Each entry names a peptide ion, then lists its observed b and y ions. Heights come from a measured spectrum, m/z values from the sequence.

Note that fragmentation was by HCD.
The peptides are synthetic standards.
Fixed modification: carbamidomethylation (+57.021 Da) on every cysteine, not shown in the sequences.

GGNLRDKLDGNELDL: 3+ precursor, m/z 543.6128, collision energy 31
BEGIN PEAKS
#1 115.050 = 0.020 "b2"
#2 132.102 = 0.670 "y1"
#3 229.093 = 0.040 "b3"
#4 247.129 = 0.520 "y2"
#5 342.177 = 0.010 "b4"
#6 360.213 = 0.020 "y3"
#7 485.259 = 0.060 "b9^2+"
#8 498.278 = 0.060 "b5"
#9 513.770 = 0.040 "b10^2+"
#10 570.791 = 0.150 "b11^2+"
#11 613.305 = 0.110 "b6"
#12 635.313 = 0.610 "b12^2+"
#13 691.855 = 0.210 "b13^2+"
#14 700.873 = 0.010 "y12^2+"
#15 749.368 = 1.000 "b14^2+"
#16 854.484 = 0.070 "b8"
#17 969.511 = 0.090 "b9"
#18 1026.533 = 0.030 "b10"
#19 1140.576 = 0.010 "b11"
END PEAKS

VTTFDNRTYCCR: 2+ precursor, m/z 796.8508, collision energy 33
BEGIN PEAKS
#1 175.119 = 0.090 "y1"
#2 201.123 = 0.060 "b2"
#3 335.150 = 0.040 "y2"
#4 458.200 = 0.030 "y6^2+"
#5 495.180 = 0.060 "y3"
#6 515.221 = 1.000 "y7^2+"
#7 572.735 = 0.040 "y8^2+"
#8 646.269 = 0.020 "y9^2+"
#9 658.244 = 0.080 "y4"
#10 696.793 = 0.030 "y10^2+"
#11 709.795 = 0.020 "b11^2+"
#12 747.317 = 0.030 "y11^2+"
#13 759.291 = 0.120 "y5"
#14 834.410 = 0.040 "b7"
#15 935.458 = 0.020 "b8"
#16 1098.521 = 0.020 "b9"
#17 1258.552 = 0.030 "b10"
#18 1418.583 = 0.020 "b11"
END PEAKS

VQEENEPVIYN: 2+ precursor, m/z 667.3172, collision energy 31
BEGIN PEAKS
#1 133.061 = 0.710 "y1"
#2 228.134 = 0.110 "b2"
#3 296.124 = 1.000 "y2"
#4 357.177 = 0.100 "b3"
#5 409.208 = 0.070 "y3"
#6 486.219 = 0.040 "b4"
#7 508.277 = 0.040 "y4"
#8 600.262 = 0.050 "b5"
#9 605.329 = 0.230 "y5"
#10 729.305 = 0.430 "b6"
#11 826.358 = 0.060 "b7"
#12 925.426 = 0.380 "b8"
#13 1038.510 = 0.210 "b9"
END PEAKS

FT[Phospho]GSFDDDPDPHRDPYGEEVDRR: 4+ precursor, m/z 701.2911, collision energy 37
BEGIN PEAKS
#1 166.114 = 0.320 "y2^2+"
#2 175.119 = 0.210 "y1"
#3 273.161 = 0.050 "y4^2+"
#4 329.090 = 0.020 "b2"
#5 331.220 = 0.150 "y2"
#6 337.683 = 0.080 "y5^2+"
#7 430.715 = 0.030 "y7^2+"
#8 510.247 = 0.020 "y12^3+"
#9 542.597 = 1.000 "y13^3+"
#10 545.315 = 0.010 "y4"
#11 560.773 = 0.820 "y9^2+"
#12 580.940 = 0.020 "y14^3+"
#13 613.291 = 0.540 "y15^3+"
#14 618.286 = 0.020 "y10^2+"
#15 651.633 = 0.040 "y16^3+"
#16 689.975 = 0.050 "y17^3+"
#17 696.337 = 0.020 "y11^2+"
#18 728.318 = 0.080 "y18^3+"
#19 777.340 = 0.040 "y19^3+"
#20 806.351 = 0.020 "y20^3+"
#21 813.393 = 0.230 "y13^2+"
#22 825.358 = 0.040 "y21^3+"
#23 860.422 = 0.030 "y7"
#24 919.432 = 0.050 "y15^2+"
#25 1120.538 = 0.050 "y9"
END PEAKS

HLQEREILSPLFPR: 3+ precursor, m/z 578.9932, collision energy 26
BEGIN PEAKS
#1 251.150 = 0.375 "b2"
#2 315.192 = 0.250 "y5^2+"
#3 453.743 = 0.250 "b7^2+"
#4 510.285 = 0.375 "b8^2+"
#5 553.801 = 0.375 "b9^2+"
#6 629.377 = 0.375 "y5"
#7 716.409 = 0.250 "y6"
#8 742.915 = 1.000 "y12^2+"
#9 799.457 = 0.750 "y13^2+"
END PEAKS

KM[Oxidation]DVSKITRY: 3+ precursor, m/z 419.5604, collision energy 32
BEGIN PEAKS
#1 182.081 = 0.030 "y1"
#2 276.138 = 0.030 "b2"
#3 276.661 = 0.050 "y4^2+"
#4 340.708 = 0.090 "y5^2+"
#5 384.224 = 0.130 "y6^2+"
#6 391.165 = 0.110 "b3"
#7 409.726 = 0.030 "b7^2+"
#8 433.758 = 0.130 "y7^2+"
#9 439.230 = 1.000 "y3"
#10 490.233 = 0.080 "b4"
#11 491.272 = 0.090 "y8^2+"
#12 552.314 = 0.960 "y4"
#13 564.790 = 0.090 "y9^2+"
#14 577.265 = 0.070 "b5"
#15 680.409 = 0.130 "y5"
#16 705.360 = 0.030 "b6"
#17 767.441 = 0.140 "y6"
#18 866.509 = 0.020 "y7"
END PEAKS

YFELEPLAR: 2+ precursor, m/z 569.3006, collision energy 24
BEGIN PEAKS
#1 175.119 = 0.020 "y1"
#2 228.650 = 0.020 "y4^2+"
#3 246.156 = 0.020 "y2"
#4 311.139 = 0.540 "b2"
#5 414.235 = 0.010 "y7^2+"
#6 440.182 = 0.320 "b3"
#7 456.293 = 0.520 "y4"
#8 487.769 = 0.100 "y8^2+"
#9 553.266 = 0.080 "b4"
#10 585.336 = 0.370 "y5"
#11 682.308 = 0.070 "b5"
#12 698.420 = 0.480 "y6"
#13 827.462 = 1.000 "y7"
#14 974.531 = 0.120 "y8"
END PEAKS

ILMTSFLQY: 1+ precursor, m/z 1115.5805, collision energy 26
BEGIN PEAKS
#1 227.175 = 0.100 "b2"
#2 310.140 = 0.260 "y2"
#3 358.216 = 0.080 "b3"
#4 423.224 = 0.120 "y3"
#5 459.264 = 0.140 "b4"
#6 546.296 = 0.130 "b5"
#7 570.292 = 0.130 "y4"
#8 693.364 = 1.000 "b6"
#9 758.372 = 0.120 "y6"
#10 806.448 = 0.620 "b7"
#11 889.412 = 0.120 "y7"
#12 934.507 = 0.470 "b8"
#13 1002.496 = 0.020 "y8"
END PEAKS

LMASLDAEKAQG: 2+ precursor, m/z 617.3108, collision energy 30
BEGIN PEAKS
#1 204.098 = 0.090 "y2"
#2 245.132 = 1.000 "b2"
#3 275.135 = 0.040 "y3"
#4 316.169 = 0.220 "b3"
#5 403.230 = 0.170 "y4"
#6 416.214 = 0.030 "y8^2+"
#7 532.273 = 0.160 "y5"
#8 579.795 = 0.020 "b11^2+"
#9 603.310 = 0.270 "y6"
#10 631.312 = 0.030 "b6"
#11 718.337 = 0.530 "y7"
#12 831.421 = 0.250 "y8"
#13 918.453 = 0.360 "y9"
#14 989.490 = 0.710 "y10"
#15 1030.524 = 0.070 "b10"
#16 1120.530 = 0.060 "y11"
END PEAKS

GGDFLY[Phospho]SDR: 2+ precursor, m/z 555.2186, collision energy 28
BEGIN PEAKS
#1 115.050 = 0.050 "b2"
#2 175.119 = 0.090 "y1"
#3 230.077 = 0.270 "b3"
#4 290.146 = 0.030 "y2"
#5 367.149 = 0.100 "y5^2+"
#6 440.684 = 0.330 "y6^2+"
#7 490.230 = 0.050 "b5"
#8 498.197 = 0.020 "y7^2+"
#9 620.208 = 1.000 "y4"
#10 733.292 = 0.850 "y5"
#11 880.360 = 0.210 "y6"
#12 995.387 = 0.050 "y7"
END PEAKS

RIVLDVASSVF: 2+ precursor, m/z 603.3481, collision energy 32
BEGIN PEAKS
#1 166.086 = 0.442 "y1"
#2 265.155 = 0.126 "y2"
#3 270.192 = 0.021 "b2"
#4 348.724 = 0.242 "b6^2+"
#5 384.242 = 0.263 "b7^2+"
#6 427.758 = 0.032 "b8^2+"
#7 482.345 = 0.063 "b4"
#8 597.372 = 0.684 "b5"
#9 696.440 = 1.000 "b6"
#10 767.477 = 0.337 "b7"
#11 854.509 = 0.137 "b8"
#12 941.541 = 0.579 "b9"
#13 1040.610 = 0.126 "b10"
END PEAKS